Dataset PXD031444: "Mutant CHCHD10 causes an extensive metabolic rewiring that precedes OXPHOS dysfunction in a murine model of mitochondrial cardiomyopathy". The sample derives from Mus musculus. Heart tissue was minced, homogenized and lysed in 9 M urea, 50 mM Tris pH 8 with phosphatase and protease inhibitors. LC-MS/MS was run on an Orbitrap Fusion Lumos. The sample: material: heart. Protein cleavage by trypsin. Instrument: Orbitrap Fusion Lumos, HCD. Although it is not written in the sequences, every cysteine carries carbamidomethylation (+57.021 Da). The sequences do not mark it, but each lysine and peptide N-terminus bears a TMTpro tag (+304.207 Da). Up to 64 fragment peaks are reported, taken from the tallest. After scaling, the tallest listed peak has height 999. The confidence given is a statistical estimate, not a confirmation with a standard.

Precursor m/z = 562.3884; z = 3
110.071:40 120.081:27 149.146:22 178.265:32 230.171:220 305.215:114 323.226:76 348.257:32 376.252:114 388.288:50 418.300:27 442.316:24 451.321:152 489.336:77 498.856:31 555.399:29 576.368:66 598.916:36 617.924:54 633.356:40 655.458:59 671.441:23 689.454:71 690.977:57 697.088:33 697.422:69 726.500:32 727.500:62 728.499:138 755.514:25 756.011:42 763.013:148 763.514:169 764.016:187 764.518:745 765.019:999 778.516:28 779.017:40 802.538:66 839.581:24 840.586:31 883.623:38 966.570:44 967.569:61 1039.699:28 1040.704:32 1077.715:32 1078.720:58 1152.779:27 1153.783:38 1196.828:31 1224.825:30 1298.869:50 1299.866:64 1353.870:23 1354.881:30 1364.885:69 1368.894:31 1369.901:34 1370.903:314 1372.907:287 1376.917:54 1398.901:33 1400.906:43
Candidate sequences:
#1 ALSLLKK	99%
Chemical formula: C60[13C]21H144N12[15N]6O18
Monoisotopic mass: 1684.1433 Da
Precursor mass error: +0.1 ppm
Intensity explained: 18%
Backbone bonds with an ion: 6 of 6
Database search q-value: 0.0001
Species: Mus musculus
Precursor neutral mass: 1684.143 Da
What each peak is: y1 = 451.321, b1 = 376.252, cleaved tag = 305.215, b2 = 489.336, b4 = 689.454, b5 = 802.538, b3 = 576.368, y6 2+ = 655.458, b6 2+ = 617.924, y2 = 883.623, y5 2+ = 598.916, a1 = 348.257, y3 2+ = 498.856, y5 = 1196.828, y4 2+ = 555.399, y2 2+ = 442.316, b4-H2O = 671.441